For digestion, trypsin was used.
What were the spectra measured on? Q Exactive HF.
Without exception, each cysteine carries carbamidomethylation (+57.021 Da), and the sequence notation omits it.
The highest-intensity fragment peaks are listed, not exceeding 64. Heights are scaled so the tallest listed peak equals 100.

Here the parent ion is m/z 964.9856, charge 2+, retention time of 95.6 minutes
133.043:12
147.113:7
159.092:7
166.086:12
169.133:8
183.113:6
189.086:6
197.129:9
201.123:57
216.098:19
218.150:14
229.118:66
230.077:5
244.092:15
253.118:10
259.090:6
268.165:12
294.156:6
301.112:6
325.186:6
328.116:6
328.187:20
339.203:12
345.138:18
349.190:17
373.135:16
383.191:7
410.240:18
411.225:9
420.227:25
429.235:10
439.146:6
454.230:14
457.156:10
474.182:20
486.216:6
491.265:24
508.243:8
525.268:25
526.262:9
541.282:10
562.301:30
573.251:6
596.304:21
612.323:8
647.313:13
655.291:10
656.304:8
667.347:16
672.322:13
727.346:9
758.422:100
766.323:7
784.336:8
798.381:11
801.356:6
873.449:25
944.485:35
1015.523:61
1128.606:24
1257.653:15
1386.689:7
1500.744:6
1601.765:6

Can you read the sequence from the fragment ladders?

The precursor at m/z 964.9856 with charge 2+ has a neutral mass of 1927.957 Da.

y ladder as read from the C-terminus, with water plus a proton (19.018) as the base:
y1 147.113: +128.095 = K
y2 218.150: +71.037 = A
y3 349.190: +131.040 = M
y4 420.227: +71.037 = A
y5 491.265: +71.038 = A
y6 562.301: +71.036 = A
y8 758.422: +196.121 = maybe P + V; order not shown
y9 873.449: +115.027 = D
y10 944.485: +71.036 = A
y11 1015.523: +71.038 = A
y12 1128.606: +113.083 = L/I
y13 1257.653: +129.047 = E
y14 1386.689: +129.036 = E
y15 1500.744: +114.055 = N
Between the last y ion and the whole peptide (MH+): 428.22 = an unresolved gap

b ions, from the N-terminus, starting at a proton (1.007):
b2 229.118: +228.111 = maybe D + L/I, or E + V, or M + P; order not shown
b3 328.187: +99.069 = V
b4 429.235: +101.048 = T
b6 672.322: +243.087 = maybe D + Q, or E + N, or G + W; order not shown
b7 801.356: +129.034 = E

Putting the steps together: (228.111 Da)VTNEELAAD(196.121 Da)AAAMAK. This is not a full sequence. I and L are not distinguished.

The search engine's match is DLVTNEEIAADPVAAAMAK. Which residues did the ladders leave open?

Gap 228.111 -> DL (228.111)
Gap 196.121 -> PV (196.121)
Peptide mass: 1927.956 Da (calculated).

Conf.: very strong, 99%
Fragment matches: y_8 at 758.422, b_2 at 229.118, y_11 at 1015.523, a_2 at 201.123, y_10 at 944.485, y_6 at 562.301, y_4 at 420.227, b_5-H2O at 525.268, y_9 at 873.449, y_5 at 491.265, y_12 at 1128.606, internal TNEE at 474.182, b_3 at 328.187, internal TN at 216.098, internal TNE at 345.138, internal PVAAA at 410.240, y_3 at 349.190, internal NEE at 373.135, internal NE at 244.092, y_13 at 1257.653, y_2 at 218.150, b_6 at 672.322, internal PVAA at 339.203, internal PVA at 268.165, b_4 at 429.235, internal PVAAAM at 541.282, b_6-NH3 at 655.291, b_4-H2O at 411.225, internal PV at 197.129, internal PV-CO at 169.133, b_7-NH3 at 784.336, y_1 at 147.113, y_14 at 1386.689, internal ADPV at 383.191, internal EE at 259.090, b_7 at 801.356, y_15 at 1500.744, internal NEEI at 486.216